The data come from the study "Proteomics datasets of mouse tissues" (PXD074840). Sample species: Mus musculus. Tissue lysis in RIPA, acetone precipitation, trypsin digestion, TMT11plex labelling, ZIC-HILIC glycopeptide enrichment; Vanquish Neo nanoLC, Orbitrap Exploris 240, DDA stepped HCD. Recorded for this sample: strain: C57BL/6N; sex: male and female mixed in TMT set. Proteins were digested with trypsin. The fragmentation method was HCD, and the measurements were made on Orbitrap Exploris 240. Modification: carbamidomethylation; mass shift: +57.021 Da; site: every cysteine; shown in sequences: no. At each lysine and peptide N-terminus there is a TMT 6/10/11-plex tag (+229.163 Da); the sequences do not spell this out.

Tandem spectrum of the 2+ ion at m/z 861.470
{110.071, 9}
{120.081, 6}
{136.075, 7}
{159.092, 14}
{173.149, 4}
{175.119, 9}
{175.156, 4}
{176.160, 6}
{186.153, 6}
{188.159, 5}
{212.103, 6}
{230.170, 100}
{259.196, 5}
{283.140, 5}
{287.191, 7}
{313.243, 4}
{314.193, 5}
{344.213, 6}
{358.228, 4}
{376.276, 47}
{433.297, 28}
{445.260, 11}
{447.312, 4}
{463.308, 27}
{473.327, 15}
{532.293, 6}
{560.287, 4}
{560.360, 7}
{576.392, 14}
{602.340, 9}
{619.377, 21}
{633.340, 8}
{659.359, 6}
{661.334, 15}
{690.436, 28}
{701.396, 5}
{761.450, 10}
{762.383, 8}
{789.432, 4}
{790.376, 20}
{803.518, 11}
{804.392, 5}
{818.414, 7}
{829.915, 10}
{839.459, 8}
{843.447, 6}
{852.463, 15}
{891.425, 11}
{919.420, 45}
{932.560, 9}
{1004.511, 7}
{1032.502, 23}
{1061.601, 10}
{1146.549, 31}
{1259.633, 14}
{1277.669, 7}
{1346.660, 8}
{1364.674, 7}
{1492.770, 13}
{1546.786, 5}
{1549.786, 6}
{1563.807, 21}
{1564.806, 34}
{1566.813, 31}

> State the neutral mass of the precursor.
The neutral mass is 1720.925 Da, from (m/z − 1.00728) × 2.

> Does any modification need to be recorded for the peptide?
Nope.

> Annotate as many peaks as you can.
230.17 tag ion, 259.20 a1, 287.19 b1, 344.21 b2, 376.28 y1, 445.26 b3, 463.31 y2, 532.29 b4, 576.39 y3, 633.34 a5, 661.33 b5, 690.44 y4, 762.38 a6, 790.38 b6, 803.52 y5, 852.46 parent-H2O++, 891.43 a7, 919.42 b7, 932.56 y6, 1004.51 a8, 1032.50 b8, 1061.60 y7, 1146.55 b9, 1259.63 b10, 1277.67 y9, 1346.66 b11

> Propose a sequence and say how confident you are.
GGTSEEEINLSK, 99%

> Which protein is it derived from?
Carboxylesterase 1E (Ces1e, Q64176), residues 482 to 493.

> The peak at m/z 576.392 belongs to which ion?
The signal at m/z 576.392 corresponds to y3, namely the last 3 residues (LSK), charge 1+.

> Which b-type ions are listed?
b1, b2, b3, b4, b5, b6, b7, b8, b9, b10 and b11.

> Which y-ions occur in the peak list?
y1, y2, y3, y4, y5, y6, y7 and y9.